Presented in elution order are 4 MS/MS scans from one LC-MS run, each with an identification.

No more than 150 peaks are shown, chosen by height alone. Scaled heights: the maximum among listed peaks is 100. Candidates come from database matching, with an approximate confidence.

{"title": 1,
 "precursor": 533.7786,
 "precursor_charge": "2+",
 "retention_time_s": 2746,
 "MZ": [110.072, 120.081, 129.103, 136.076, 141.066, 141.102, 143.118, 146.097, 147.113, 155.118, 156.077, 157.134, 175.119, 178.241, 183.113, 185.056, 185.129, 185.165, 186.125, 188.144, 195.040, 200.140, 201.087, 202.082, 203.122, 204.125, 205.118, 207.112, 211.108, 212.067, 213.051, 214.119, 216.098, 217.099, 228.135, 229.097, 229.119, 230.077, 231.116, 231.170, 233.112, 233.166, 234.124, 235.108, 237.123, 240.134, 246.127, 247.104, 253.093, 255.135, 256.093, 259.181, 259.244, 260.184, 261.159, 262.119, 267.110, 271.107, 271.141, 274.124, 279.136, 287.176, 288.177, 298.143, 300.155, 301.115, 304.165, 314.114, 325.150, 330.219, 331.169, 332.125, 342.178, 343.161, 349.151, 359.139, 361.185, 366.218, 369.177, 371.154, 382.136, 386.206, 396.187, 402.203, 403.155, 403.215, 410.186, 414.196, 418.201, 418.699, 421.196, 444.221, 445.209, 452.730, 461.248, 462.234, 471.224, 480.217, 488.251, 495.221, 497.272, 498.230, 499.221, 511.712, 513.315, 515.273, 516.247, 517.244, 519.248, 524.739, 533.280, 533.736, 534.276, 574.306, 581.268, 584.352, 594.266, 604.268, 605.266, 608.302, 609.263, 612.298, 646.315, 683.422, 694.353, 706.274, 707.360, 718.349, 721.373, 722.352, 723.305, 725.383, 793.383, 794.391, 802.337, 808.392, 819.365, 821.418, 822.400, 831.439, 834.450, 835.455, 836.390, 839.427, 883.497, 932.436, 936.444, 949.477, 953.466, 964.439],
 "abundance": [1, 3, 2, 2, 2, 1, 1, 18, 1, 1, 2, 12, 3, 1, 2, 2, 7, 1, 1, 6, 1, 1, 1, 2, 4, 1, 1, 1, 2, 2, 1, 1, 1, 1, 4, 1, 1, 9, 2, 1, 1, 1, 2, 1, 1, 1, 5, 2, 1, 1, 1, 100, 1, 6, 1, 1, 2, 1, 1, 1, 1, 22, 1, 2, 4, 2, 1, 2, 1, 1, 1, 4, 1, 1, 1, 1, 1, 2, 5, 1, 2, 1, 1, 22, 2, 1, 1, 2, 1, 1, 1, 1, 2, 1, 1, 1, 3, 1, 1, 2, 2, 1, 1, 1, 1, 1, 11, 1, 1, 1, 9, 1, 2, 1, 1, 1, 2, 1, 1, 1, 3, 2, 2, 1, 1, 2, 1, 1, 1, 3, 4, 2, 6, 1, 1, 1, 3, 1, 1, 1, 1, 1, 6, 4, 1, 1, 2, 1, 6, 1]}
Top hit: INNLDHELV
Estimated probability: 90%
Alternatives: none
From protein: Xylose isomerase (Moth_2026, Q2RGW7)
Neutral mass: 1065.543 Da
Specificity: one end was not made by the enzyme
Fragment annotation:
231.170,y2 +LV
497.272,y4 +HE
612.298,y5 +D
725.383,y6 +L
839.427,y7 +N
953.466,y8 +N
228.135,b2 +IN
342.178,b3 +N
836.390,b7
418.699,b7^2
949.477,b8 +L
240.134,y4-18^2
821.418,y7-18
822.400,y7-17
936.444,y8-17
211.108,b2-17
325.150,b3-17
819.365,b7-17
410.186,b7-17^2
200.140,a2
808.392,a7
110.072,immonium H

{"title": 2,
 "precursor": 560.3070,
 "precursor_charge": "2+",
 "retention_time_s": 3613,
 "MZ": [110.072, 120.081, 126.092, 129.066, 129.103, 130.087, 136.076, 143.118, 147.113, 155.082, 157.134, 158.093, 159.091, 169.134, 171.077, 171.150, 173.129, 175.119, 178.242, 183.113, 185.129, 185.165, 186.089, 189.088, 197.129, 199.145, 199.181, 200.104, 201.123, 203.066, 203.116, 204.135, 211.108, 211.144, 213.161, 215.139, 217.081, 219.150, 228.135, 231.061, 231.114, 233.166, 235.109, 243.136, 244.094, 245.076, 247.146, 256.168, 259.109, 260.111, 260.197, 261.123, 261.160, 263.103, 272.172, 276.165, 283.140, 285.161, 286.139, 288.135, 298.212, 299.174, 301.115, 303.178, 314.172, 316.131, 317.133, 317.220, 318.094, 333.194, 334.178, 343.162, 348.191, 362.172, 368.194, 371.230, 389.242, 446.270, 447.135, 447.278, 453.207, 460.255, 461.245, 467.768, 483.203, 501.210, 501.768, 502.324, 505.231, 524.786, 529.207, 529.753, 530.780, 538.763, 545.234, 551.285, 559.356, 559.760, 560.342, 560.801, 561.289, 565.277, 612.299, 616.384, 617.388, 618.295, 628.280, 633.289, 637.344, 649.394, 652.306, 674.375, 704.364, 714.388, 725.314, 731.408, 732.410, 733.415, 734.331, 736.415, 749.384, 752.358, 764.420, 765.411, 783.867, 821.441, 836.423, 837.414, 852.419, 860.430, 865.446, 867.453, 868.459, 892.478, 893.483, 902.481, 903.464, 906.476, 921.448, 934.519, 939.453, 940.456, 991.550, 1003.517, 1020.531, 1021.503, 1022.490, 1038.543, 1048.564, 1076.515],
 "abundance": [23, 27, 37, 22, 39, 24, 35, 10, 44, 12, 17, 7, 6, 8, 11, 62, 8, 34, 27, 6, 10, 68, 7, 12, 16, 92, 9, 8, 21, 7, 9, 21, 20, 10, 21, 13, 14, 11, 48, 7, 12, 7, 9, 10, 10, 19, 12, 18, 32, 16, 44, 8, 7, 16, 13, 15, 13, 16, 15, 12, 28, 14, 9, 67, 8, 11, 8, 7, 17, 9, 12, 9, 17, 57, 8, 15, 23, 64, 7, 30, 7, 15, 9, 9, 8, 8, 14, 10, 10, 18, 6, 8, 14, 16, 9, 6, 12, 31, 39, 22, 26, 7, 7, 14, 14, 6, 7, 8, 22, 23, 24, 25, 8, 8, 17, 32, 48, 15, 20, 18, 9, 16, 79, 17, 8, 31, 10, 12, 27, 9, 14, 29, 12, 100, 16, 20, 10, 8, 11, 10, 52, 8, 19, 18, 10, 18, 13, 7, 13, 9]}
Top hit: AGGK(ac)DFIELK
Estimated probability: 90%
Alternatives: none
Neutral mass: 1118.599 Da
Fragment annotation:
147.113,y1 +K
260.197,y2 +L
389.242,y3 +E
502.324,y4 +I
649.394,y5 +F
764.420,y6 +D
934.519,y7 +K(ac)
467.768,y7^2
991.550,y8 +G
1048.564,y9 +G
524.786,y9^2
129.066,b2 +AG
186.089,b3 +G
618.295,b6 +K(ac)DF
129.103,y1-18
130.087,y1-17
371.230,y3-18
453.207,b5-18
158.093,a3
120.081,immonium F
126.092,immonium K(ac)-17
143.118,immonium K(ac)

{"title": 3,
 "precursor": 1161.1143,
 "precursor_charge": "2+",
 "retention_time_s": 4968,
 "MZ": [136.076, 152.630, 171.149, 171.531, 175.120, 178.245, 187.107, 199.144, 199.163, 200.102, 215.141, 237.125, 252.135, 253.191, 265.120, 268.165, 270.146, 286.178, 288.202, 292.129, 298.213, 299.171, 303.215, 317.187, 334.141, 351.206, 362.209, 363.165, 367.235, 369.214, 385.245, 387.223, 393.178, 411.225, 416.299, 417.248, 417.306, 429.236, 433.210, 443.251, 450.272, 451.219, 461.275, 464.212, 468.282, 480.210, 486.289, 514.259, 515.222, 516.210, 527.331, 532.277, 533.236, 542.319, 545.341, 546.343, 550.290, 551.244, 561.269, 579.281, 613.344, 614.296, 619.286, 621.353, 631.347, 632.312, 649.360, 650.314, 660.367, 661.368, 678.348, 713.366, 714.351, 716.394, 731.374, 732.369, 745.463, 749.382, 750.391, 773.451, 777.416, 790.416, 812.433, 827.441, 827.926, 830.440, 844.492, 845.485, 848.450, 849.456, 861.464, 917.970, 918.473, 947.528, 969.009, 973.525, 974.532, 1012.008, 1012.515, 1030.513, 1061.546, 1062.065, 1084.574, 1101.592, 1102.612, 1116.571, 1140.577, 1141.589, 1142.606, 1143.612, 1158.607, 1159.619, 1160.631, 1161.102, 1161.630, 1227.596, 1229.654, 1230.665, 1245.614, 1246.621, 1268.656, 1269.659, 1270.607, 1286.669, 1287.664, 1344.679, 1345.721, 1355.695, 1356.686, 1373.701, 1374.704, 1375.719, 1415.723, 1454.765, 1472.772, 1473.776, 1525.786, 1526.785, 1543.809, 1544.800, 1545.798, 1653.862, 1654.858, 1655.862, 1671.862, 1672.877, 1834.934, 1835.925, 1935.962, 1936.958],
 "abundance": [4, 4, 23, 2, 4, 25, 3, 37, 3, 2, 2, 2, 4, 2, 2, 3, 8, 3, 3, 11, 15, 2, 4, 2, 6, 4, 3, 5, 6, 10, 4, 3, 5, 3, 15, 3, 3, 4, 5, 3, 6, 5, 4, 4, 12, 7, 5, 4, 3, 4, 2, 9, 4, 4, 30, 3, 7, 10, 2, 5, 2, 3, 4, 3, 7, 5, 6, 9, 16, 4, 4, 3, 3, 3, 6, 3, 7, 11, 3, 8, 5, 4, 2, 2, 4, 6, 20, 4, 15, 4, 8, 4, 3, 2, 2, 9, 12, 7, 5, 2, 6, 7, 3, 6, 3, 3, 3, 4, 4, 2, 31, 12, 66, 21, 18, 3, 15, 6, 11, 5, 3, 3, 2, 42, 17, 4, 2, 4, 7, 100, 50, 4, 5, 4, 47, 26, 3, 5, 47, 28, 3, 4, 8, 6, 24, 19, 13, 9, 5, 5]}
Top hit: VVVSTYQAVSGAGQEAIDELRK via the M+1 peak
Estimated probability: 99%
Alternatives: none
From protein: Aspartate-semialdehyde dehydrogenase (asd, Q2RJK9)
Neutral mass: 2320.214 Da (M+1 peak)
Fragment annotation:
303.215,y2 +RK
416.299,y3 +L
545.341,y4 +E
660.367,y5 +D
773.451,y6 +I
844.492,y7 +A
973.525,y8 +E
1101.592,y9 +Q
1158.607,y10 +G
1229.654,y11 +A
1286.669,y12 +G
1373.701,y13 +S
1472.772,y14 +V
1543.809,y15 +A
1671.862,y16 +Q
1834.934,y17 +Y
917.970,y17^2
1935.962,y18 +T
1012.008,y19^2 +S
1061.546,y20^2 +V
199.144,b2 +VV
298.213,b3 +V
385.245,b4 +S
486.289,b5 +T
649.360,b6 +Y
777.416,b7 +Q
848.450,b8 +A
947.528,b9 +V
527.331,y4-18
1084.574,y9-17
1141.589,y10-17
1268.656,y12-18
1355.695,y13-18
1356.686,y13-17
678.348,y13-18^2
1454.765,y14-18
1525.786,y15-18
1526.785,y15-17
1653.862,y16-18
1654.858,y16-17
827.441,y16-18^2
827.926,y16-17^2
367.235,b4-18
468.282,b5-18
631.347,b6-18
830.440,b8-18
171.149,a2
187.107,internal-VS
200.102,internal-QA
237.125,internal-TY-28
265.120,internal-TY
268.165,internal-VVS-18
286.178,internal-VVS
292.129,internal-YQ
299.171,internal-QAV
363.165,internal-YQA
387.223,internal-VVST
393.178,internal-TYQ
451.219,internal-VSTY
464.212,internal-TYQA
480.210,internal-STYQ
514.259,internal-DELR
136.076,immonium Y
417.306,y3 isotope
546.343,y4 isotope
661.368,y5 isotope
849.456,b8 isotope
918.473,y17^2 isotope
974.532,y8 isotope
1012.515,y19^2 isotope
1159.619,y10 isotope
1230.665,y11 isotope
1269.659,y12-18 isotope
1287.664,y12 isotope
1374.704,y13 isotope
1375.719,y13 2nd isotope
1473.776,y14 isotope
1544.800,y15 isotope
1545.798,y15 2nd isotope
1655.862,y16-17 isotope
1672.877,y16 isotope
1835.925,y17 isotope
1936.958,y18 isotope

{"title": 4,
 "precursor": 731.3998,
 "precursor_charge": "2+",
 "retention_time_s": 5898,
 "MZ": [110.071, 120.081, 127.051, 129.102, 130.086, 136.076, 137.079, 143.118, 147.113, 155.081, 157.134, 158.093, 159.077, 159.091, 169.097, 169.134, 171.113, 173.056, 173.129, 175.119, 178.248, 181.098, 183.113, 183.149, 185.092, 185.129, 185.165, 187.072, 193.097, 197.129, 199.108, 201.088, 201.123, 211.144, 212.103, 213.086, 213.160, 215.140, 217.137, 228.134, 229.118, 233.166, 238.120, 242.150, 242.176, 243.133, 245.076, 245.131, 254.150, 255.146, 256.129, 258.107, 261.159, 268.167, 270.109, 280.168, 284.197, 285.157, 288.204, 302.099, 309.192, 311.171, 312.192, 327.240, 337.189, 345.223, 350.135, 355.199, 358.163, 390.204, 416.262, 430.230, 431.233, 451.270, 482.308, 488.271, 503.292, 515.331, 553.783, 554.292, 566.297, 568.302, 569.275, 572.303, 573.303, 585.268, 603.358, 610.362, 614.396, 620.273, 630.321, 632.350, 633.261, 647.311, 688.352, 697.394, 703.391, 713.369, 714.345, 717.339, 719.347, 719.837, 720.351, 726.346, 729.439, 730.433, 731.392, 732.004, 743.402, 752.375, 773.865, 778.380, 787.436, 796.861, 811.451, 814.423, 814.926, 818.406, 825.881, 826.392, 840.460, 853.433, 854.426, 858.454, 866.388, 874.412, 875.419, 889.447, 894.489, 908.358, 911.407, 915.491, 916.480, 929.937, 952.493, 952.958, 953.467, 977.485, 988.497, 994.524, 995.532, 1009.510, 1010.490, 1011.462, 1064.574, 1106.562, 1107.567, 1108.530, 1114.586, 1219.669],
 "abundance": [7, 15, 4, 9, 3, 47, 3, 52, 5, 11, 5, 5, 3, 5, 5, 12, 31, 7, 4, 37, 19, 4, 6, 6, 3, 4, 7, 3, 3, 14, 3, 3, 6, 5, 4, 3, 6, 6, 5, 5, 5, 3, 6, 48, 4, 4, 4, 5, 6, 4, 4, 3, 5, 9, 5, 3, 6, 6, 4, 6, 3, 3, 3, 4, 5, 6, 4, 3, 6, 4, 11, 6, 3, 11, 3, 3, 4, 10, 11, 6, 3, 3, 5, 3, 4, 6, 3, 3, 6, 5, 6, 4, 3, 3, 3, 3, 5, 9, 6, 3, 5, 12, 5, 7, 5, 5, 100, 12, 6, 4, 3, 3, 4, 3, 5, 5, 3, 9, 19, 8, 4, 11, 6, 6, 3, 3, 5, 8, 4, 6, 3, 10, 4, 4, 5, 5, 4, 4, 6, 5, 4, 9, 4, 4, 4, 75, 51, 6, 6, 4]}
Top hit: AVALPGVTWDYLR via the M+1 peak
Estimated probability: 99%
Alternatives: none
Neutral mass: 1460.785 Da (M+1 peak)
Fragment annotation:
175.119,y1 +R
288.204,y2 +L
451.270,y3 +Y
566.297,y4 +D
752.375,y5 +W
853.433,y6 +T
952.493,y7 +V
1009.510,y8 +G
1106.562,y9 +P
553.783,y9^2
1219.669,y10 +L
171.113,b2 +AV
242.150,b3 +A
158.093,y1-17
143.118,a2
155.081,internal-PG
157.134,internal-AL-28
173.129,internal-VT-28
183.113,internal-VT-18
183.149,internal-LP-28
185.129,internal-AL
201.123,internal-VT
211.144,internal-LP
254.150,internal-PGV
268.167,internal-LPG
284.197,internal-VAL
355.199,internal-PGVT
136.076,immonium Y
159.091,immonium W
137.079,immonium Y isotope
1107.567,y9 isotope

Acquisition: Species of origin: Moorella thermoacetica ATCC 39073. The proteins had been digested by trypsin. Note that the data were acquired on Orbitrap Fusion Lumos with HCD fragmentation.